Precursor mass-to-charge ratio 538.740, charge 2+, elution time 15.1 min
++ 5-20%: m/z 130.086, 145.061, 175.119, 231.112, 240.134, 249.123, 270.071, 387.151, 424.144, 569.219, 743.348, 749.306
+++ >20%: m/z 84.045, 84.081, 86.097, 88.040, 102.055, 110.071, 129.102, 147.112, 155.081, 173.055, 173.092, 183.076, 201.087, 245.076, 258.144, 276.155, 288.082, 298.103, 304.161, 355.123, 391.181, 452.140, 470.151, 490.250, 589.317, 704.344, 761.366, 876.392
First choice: EADGDVVN(deam)EK (prob. 0.99)
Modifications: deamidation on N8
Chemical formula: C43H69N11O21
Theoretical neutral mass: 1075.4669 Da
Share of listed intensity explained: 84%
Bonds covered: 8 of 9
Observed mass: 1075.465 Da
Order not shown by the fragments: E1-A2
Explained peaks: immonium E-H2O 84.045; immonium K-NH3 84.081; immonium D 88.040; a1 102.055; y1-H2O 129.102; y1-NH3 130.086; int DG-CO 145.061; y1 147.112; int DG 173.055; a2 173.092; b2-H2O 183.076; b2 201.087; int N(deam)E 245.076; y2-H2O 258.144; y2 276.155; int DGD 288.082; b3-H2O 298.103; b4-H2O 355.123; int DGDV 387.151; y3 391.181; b5-H2O 470.151; y4 490.250; b6-H2O 569.219; y5 589.317; y6 704.344; y7-H2O 743.348; y7 761.366; y8 876.392

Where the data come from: Organism(s): Homo sapiens. Method development for a DNA pull-down combined with on-bead digestion and dimethyl labeling or label-free LC-MS/MS quantification to identify transcription factors binding specific DNA motifs. Pull-down conditions (digestion, detergent, extract and DNA amounts) are optimised with an SP1 motif, then applied to GATA1, RUNX1 and SP1 motifs in K562 cells, primary foreskin fibroblasts and PBMCs, alongside deep nuclear proteomes of K562 and PBMCs. Digestion protease: trypsin. Fragmentation | HCD.